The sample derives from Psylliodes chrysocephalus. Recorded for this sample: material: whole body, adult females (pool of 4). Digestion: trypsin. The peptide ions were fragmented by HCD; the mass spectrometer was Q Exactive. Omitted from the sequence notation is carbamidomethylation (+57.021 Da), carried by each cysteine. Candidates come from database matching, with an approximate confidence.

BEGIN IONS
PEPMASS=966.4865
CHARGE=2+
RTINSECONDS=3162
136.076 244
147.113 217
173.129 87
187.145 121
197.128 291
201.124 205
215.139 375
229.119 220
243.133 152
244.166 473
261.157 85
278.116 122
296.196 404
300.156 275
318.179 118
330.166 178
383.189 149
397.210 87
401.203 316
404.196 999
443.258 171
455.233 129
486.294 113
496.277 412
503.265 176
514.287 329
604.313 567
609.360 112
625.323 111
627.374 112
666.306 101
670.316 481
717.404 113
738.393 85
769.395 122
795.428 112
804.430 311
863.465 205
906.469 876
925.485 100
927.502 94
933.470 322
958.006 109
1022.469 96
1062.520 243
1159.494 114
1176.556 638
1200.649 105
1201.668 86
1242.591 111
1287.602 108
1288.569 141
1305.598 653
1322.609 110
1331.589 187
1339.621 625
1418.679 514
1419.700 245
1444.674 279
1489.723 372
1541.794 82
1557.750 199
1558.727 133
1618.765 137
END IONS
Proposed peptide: ITVEALENEESITVCPK
Certainty: confident, 99%
PTMs: only the fixed ones
Formula: C82H138N20O31S
Calculated mass: 1930.9558 Da
Precursor mass error: +1.4 ppm
Bonds covered: 15 of 16
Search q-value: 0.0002
Protein match: Lipase domain-containing protein (PSYICH_LOCUS15414, A0A9P0GN48)
Protein positions: 501-517
Species: Psylliodes chrysocephalus
Fragment annotation: y1 147.113; y2 244.166; y3 404.196; y4 503.265; y5 604.313; y6 717.404; y7 804.430; y8 933.470; y9 1062.520; y10 1176.556; y11 1305.598; y12 1418.679; y13 1489.723; y14 1618.765; b2 215.139; b5 514.287; b6 627.374; y11-H2O 1287.602; y11-NH3 1288.569; b2-H2O 197.128; b3-H2O 296.196; b5-H2O 496.277; b6-H2O 609.360; a2 187.145; a5 486.294; int. TV-CO 173.129; int. TV 201.124; int. VE 229.119; int. LE 243.133; int. VEA 300.156; int. TVE 330.166; int. TVEA 401.203